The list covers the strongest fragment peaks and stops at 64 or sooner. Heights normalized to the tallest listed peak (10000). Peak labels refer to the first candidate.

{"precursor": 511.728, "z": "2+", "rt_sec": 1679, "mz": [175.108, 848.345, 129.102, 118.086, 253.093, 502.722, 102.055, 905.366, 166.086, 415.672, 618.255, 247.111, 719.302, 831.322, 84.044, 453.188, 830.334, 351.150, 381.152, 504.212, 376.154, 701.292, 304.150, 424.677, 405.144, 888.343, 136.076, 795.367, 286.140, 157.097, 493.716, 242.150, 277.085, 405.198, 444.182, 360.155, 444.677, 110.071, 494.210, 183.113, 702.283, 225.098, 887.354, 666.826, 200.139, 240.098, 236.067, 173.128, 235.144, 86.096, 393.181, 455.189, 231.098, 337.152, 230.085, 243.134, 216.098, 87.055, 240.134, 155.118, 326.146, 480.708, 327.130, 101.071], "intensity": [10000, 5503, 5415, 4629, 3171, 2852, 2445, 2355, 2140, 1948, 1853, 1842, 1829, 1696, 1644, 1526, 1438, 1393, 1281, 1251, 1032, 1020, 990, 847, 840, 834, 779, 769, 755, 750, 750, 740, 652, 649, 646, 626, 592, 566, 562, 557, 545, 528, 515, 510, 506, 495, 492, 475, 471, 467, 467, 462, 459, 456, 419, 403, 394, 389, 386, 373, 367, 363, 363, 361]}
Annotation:
84.044,Imm-E-18
87.055,Imm-N
101.071,Imm-Q
102.055,Imm-E
118.086,y1
157.097,y2-18
175.108,y2
183.113,b2-64
216.098,NT internal
231.098,TE internal
247.111,b2
277.085,M[Oxidation]E internal
286.140,y3-18
304.150,y3
376.154,b3
405.144,M[Oxidation]EQ internal
405.198,y4
502.722,precursor-18^2+
504.212,b4
618.255,b5
701.292,b6-18
702.283,b6-17
719.302,b6
830.334,b7-18
831.322,b7-17
848.345,b7
887.354,b8-18
888.343,b8-17
905.366,b8
Possible peptides:
#1 VM[Oxidation]EQNTEGV [secure, 99%]
Molecular formula: C40H67N11O18S; Protein match: Deoxyhypusine synthase (DHPS, P49366); Residues: 191-199; Protein's organism: Homo sapiens; Residues whose order the peaks leave open: V1-M2

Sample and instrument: Species of origin: Homo sapiens. Sample details: run type: fraction series; strain: SK-N-MC expressing HLA-A*02:01; material: cells; health: Ewing sarcoma; treatment: interferon gamma; dose: 100 IU/mL; time: 24 h; extract: HLA class I peptides (bb7.2 immunoprecipitation); fraction: 9. Protease: none. Fragmentation: HCD; instrument: Orbitrap Fusion.